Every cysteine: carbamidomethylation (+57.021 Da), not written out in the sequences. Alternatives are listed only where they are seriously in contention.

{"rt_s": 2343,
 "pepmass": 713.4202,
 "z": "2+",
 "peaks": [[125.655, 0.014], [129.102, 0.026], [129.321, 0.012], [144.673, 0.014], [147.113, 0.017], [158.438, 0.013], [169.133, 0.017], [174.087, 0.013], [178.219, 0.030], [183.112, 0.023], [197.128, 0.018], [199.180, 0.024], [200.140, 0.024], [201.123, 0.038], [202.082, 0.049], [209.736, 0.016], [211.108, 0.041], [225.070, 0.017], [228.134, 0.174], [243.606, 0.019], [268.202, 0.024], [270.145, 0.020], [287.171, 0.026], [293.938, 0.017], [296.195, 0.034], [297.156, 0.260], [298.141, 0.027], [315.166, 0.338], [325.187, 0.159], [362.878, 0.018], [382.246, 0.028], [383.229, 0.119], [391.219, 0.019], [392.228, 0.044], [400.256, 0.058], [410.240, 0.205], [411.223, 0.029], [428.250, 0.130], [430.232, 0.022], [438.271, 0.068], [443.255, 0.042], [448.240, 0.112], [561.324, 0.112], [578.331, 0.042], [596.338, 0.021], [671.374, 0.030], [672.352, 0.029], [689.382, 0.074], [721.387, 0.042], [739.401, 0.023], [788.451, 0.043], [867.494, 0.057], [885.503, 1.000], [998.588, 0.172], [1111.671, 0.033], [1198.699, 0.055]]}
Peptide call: INSLIPVQIGTE[Methyl]K 0.90
PTMs: methylation on E12
Monoisotopic mass: 1424.8239 Da
Mass error: +1.4 ppm
Bonds covered: 10 of 12
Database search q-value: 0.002
Taxon: Flavobacterium johnsoniae
Order taken from the database: I1-N2, T11-E12
Identified fragments: y8 (885.503); b3 (315.166); b3-H2O (297.156); b4-H2O (410.240); b2 (228.134); y9 (998.588); PVQ internal (325.187); b4 (428.250); y4 (448.240); y5 (561.324); y6 (689.382); IPVQ internal (438.271); a4 (400.256); y8-H2O (867.494); y11 (1198.699); NS internal (202.082); y7 (788.451); y8 2+ (443.255); b2-NH3 (211.108); SL internal (201.123); y10 (1111.671); y6-H2O (671.374); b4-NH3 (411.223); y6-NH3 (672.352); b3-NH3 (298.141); a3 (287.171); y1-H2O (129.102); a2 (200.140); SL-H2O internal (183.112); y4-H2O (430.232); PVQIGT internal (596.338); y3 (391.219); PV internal (197.128); y1 (147.113); PV-CO internal (169.133); NS-CO internal (174.087)

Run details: The origin of the sample is Flavobacterium johnsoniae UW101. Sample conditions: strain: UW101; extract: SDS-PAGE gel bands, trypsin digest. Digestion enzyme: trypsin. MS used: Orbitrap Fusion Lumos.